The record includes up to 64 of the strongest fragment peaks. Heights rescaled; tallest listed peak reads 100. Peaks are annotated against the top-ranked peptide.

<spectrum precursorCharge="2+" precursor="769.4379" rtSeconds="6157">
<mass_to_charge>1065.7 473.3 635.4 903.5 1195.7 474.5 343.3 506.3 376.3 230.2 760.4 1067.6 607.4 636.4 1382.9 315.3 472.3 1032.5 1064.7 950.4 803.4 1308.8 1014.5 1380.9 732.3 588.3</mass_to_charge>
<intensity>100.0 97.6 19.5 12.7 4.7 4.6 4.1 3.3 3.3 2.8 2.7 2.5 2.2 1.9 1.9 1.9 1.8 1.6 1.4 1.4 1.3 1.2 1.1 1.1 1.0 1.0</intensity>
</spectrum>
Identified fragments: 376.3 [y(1)], 473.3 [y(2)], 588.3 [y(3)], 903.5 [y(6)], 1195.7 [y(8)], 343.3 [b(1)], 506.3 [b(2)], 635.4 [b(3)], 732.3 [b(4)], 803.4 [b(5)], 950.4 [b(6)], 1065.7 [b(7)], 1014.5 [y(7)-H2O], 315.3 [a(1)], 607.4 [a(3)], 760.4 [prec-H2O^2+], 474.5 [y(2) iso1], 636.4 [b(3) iso1]
Candidate peptides:
1. (tmt)-IYEPAFDPK(tmt), probability 99%
Precursor error: +1.2 ppm | Matched intensity: 95% | Cleavages seen: 8 of 8 | Organism: Paratrimastix pyriformis | Observed mass: 1536.861 Da | Order taken from the database: none

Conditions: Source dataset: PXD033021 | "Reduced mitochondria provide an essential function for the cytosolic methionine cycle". Sampled organism(s): Paratrimastix pyriformis. Sample conditions: material: cells; tmt channels: differential centrifugation subcellular fractions (LOPIT). Cleavage enzyme: trypsin. Recorded with CID fragmentation (instrument: Orbitrap Fusion). Fragments were measured at unit resolution, so match them within 0.5 m/z.